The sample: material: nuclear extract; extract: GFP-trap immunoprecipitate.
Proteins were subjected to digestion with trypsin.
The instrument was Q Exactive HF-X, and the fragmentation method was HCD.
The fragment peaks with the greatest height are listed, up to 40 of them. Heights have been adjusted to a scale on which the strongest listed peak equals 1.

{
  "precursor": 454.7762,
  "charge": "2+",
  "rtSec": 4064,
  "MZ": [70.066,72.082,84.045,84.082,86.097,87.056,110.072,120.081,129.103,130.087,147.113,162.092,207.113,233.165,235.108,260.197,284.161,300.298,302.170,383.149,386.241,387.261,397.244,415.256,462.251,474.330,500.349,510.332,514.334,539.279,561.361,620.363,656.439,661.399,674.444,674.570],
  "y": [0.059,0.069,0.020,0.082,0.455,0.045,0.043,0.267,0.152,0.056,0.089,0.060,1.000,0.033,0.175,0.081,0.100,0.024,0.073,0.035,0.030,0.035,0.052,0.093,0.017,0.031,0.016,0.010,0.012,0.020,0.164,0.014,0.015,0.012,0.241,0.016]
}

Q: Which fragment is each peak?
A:
84.08: K-NH3 immonium
86.10: L/I immonium
120.08: F immonium
129.10: y1-H2O
130.09: y1-NH3
147.11: y1
207.11: a2
235.11: b2
260.20: y2
284.16: internal LST-H2O
302.17: internal LST
415.26: internal LSTL
474.33: y4
561.36: y5
656.44: y6-H2O
674.44: y6

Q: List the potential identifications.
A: SFLSTLIK
Estimated probability: 99%

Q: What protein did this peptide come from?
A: TATA-box binding protein associated factor 4 (Taf4, E9QAP7), residues 556 to 563.

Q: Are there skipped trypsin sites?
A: Zero missed sites.

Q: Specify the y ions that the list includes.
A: y1, y2, y4, y5 and y6.

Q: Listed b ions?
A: b2.